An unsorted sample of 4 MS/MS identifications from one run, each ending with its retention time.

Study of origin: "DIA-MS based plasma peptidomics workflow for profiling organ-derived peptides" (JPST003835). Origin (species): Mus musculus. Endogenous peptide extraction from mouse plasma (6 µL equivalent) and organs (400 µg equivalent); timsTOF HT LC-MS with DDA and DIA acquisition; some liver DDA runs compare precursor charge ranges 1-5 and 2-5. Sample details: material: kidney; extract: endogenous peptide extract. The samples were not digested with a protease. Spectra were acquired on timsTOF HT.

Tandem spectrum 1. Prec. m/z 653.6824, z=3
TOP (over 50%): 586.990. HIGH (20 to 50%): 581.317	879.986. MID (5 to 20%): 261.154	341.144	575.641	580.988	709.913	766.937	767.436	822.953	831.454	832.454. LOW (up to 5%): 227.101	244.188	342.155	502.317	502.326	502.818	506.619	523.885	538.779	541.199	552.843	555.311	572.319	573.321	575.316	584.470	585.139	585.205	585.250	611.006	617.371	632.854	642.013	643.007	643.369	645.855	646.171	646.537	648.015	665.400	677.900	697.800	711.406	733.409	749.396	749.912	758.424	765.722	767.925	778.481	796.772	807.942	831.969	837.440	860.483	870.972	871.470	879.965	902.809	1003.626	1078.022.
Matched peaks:
y(2) +NK: 261.154
y(4) +LK: 502.326
y(5) +Y: 665.400
y(6) +I: 778.481
y(8) +PK: 1003.626
y(8)++: 502.317
y(9)++ +T: 552.843
y(11)++ +WQ: 709.913
y(12)++ +N: 766.937
y(13)++ +E: 831.454
y(14)++ +P: 879.986
y(14)+++: 586.990
y(12)-NH3++: 758.424
y(13)-NH3++: 822.953
y(14)-H2O++: 870.972
y(14)-NH3++: 871.470
p-NH3+++: 648.015
int. PEN: 341.144
y(12)++ isotope: 767.436
Best candidate: EAPENWQTPKIYLKNK
Confidence: 0.99
Retention time: 21.9 min

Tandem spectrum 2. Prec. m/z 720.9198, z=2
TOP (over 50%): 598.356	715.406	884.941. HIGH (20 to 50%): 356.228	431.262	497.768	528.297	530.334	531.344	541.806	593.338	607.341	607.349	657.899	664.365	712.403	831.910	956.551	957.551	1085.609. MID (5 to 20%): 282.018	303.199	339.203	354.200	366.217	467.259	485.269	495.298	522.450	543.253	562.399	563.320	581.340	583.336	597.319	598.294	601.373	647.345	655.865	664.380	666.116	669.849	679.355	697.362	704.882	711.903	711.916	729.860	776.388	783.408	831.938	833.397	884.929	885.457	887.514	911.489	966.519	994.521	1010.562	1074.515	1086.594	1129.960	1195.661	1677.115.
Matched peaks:
y(3) +GVK: 303.199
y(4) +Q: 431.262
y(5) +V: 530.334
y(6) +A: 601.373
y(7) +N: 715.406
y(9) +IQ: 956.551
y(10) +E: 1085.609
y(11)++ +K: 607.349
y(12)++ +N: 664.365
b(3) +INK: 356.228
b(4) +E: 485.269
b(5) +I: 598.356
b(8) +QNA: 911.489
b(9) +V: 1010.562
b(11) +QG: 1195.661
y(12)-NH3++: 655.865
b(3)-NH3: 339.203
b(4)-H2O: 467.259
b(5)-NH3: 581.340
p-H2O++: 711.903
p-NH3++: 712.403
Best candidate: INKEIQNAVQGVK
Confidence: 0.90
Retention time: 14.6 min

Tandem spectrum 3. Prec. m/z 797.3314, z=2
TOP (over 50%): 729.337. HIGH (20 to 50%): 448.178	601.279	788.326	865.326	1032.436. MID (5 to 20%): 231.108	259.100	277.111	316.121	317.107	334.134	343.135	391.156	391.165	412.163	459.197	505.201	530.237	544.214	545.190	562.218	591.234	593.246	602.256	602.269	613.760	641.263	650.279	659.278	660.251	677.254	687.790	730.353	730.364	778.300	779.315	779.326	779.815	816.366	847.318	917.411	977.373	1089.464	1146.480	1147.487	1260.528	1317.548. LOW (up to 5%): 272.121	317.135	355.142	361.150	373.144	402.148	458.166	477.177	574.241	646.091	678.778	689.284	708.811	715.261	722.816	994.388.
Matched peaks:
y(3) +GSN: 277.111
y(4) +G: 334.134
y(5) +G: 391.156
y(6) +G: 448.178
y(7) +G: 505.201
y(8) +G: 562.218
y(9) +D: 677.254
y(10) +T: 778.300
y(11) +S: 865.326
b(3) +(+42.01)-MER: 459.197
b(4) +A: 530.237
b(5) +A: 601.279
b(6) +Q: 729.337
b(7) +S: 816.366
b(8) +T: 917.411
b(9) +D: 1032.436
b(10) +G: 1089.464
b(11) +G: 1146.480
b(12)++ +G: 602.256
b(13) +G: 1260.528
b(14) +G: 1317.548
b(14)++: 659.278
b(15)++ +G: 687.790
y(3)-H2O: 259.100
y(4)-H2O: 316.121
y(4)-NH3: 317.107
y(5)-H2O: 373.144
y(8)-H2O: 544.214
y(8)-NH3: 545.190
y(11)-H2O: 847.318
b(12)-H2O++: 593.246
b(14)-H2O++: 650.279
b(15)-H2O++: 678.778
p-H2O++: 788.326
b(11) isotope: 1147.487
Best candidate: (+42.01)-MERAAQSTDGGGGGGSN
Confidence: 0.99
Retention time: 9.4 min

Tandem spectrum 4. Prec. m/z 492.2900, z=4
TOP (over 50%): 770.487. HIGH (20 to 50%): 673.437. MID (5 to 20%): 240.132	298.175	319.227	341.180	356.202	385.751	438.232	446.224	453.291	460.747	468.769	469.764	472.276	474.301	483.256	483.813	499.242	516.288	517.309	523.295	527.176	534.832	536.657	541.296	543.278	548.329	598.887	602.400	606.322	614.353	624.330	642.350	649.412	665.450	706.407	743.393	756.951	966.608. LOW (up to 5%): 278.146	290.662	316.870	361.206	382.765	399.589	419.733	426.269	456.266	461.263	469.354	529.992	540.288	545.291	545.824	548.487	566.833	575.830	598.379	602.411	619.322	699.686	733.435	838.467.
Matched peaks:
y(4): 474.301
y(5) +K: 602.400
y(6) +A: 673.437
y(7) +P: 770.487
y(7)++: 385.751
y(9) +PV: 966.608
y(9)++: 483.813
y(11)++ +KT: 598.379
y(13)++ +SE: 706.407
y(15)+++ +PV: 536.657
b(6): 642.350
y(8)-H2O++: 426.269
b(2)-H2O: 240.132
b(3)-H2O: 341.180
b(4)-H2O: 438.232
b(6)-H2O: 624.330
b(10)-H2O++: 540.288
a(6): 614.353
int. TPV: 298.175
int. SEKT: 446.224
int. PAKR: 453.291
int. PVSEK: 541.296
int. PVPAKR: 649.412
int. PAKRLV: 665.450
Best candidate: EKTPVSEKTPVPAKRLVS
Confidence: 0.99
Retention time: 13.0 min